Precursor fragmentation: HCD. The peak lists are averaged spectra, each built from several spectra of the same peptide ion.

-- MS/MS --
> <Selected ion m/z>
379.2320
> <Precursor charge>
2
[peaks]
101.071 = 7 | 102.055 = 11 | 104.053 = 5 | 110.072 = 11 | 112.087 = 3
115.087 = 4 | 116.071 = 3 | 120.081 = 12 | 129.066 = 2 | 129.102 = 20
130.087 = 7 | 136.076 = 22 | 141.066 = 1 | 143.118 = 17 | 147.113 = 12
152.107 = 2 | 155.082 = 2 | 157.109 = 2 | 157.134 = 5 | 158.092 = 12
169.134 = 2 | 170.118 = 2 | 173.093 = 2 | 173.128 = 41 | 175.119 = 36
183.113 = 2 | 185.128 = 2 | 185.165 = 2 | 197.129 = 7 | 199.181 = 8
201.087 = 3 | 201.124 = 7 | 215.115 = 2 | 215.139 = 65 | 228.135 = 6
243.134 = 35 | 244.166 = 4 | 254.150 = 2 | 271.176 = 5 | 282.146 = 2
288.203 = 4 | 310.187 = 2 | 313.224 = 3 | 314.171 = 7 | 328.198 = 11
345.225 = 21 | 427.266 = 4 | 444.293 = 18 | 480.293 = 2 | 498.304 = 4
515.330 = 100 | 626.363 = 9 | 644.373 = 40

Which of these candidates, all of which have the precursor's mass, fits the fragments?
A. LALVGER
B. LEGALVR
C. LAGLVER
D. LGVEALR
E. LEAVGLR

LEAVGLR, candidate E. b and y ions that find a matching peak: 3 for A, 4 for B, 3 for C, 3 for D and 8 for E.

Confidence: near certain
Assigned peaks: 102.06 [immonium E], 112.09 [immonium R-NH3], 157.11 [y1-H2O], 158.09 [y1-NH3], 173.09 [internal-EA-CO], 175.12 [y1], 201.09 [internal-EA], 215.14 [a2], 228.14 [internal-AVG], 243.13 [b2], 271.18 [y2-NH3], 288.20 [y2], 314.17 [b3], 328.20 [y3-NH3], 345.23 [y3], 427.27 [y4-NH3], 444.29 [y4], 498.30 [y5-NH3], 515.33 [y5], 626.36 [y6-H2O], 644.37 [y6]